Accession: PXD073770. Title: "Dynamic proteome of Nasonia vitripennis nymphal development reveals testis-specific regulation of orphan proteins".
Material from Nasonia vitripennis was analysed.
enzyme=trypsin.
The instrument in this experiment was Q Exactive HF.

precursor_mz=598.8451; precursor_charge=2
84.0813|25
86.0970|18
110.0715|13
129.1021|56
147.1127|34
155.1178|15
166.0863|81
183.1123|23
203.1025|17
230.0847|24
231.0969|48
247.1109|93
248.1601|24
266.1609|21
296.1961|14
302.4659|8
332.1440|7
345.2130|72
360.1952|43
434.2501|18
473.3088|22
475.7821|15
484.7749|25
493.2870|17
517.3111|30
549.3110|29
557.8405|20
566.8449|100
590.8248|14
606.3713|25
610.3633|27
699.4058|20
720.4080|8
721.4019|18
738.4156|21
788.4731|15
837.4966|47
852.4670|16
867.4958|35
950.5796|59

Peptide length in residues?
Length: 10 residues.

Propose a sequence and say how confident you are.
#1 VM[+15.9949]IVQHKPTK (confidence 99%)

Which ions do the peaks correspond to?
immonium K-NH3 (84.0813); immonium L/I (86.0970); immonium H (110.0715); y1-H2O (129.1021); y1 (147.1127); b2-CH4SO (183.1123); b2 (247.1109); y2 (248.1601); internal HK (266.1609); b3-CH4SO (296.1961); y3 (345.2130); b3 (360.1952); y4 (473.3088); internal VQHK (493.2870); y9-CH4SO++ (517.3111); y9++ (549.3110); p-CH4SO++ (566.8449); y5 (610.3633); y6-H2O (720.4080); y6-NH3 (721.4019); y6 (738.4156); b7-CH4SO (788.4731); y7 (837.4966); b7 (852.4670); y8 (950.5796)

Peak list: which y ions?
y1, y2, y3, y4, y5, y6, y7, y8 and y9.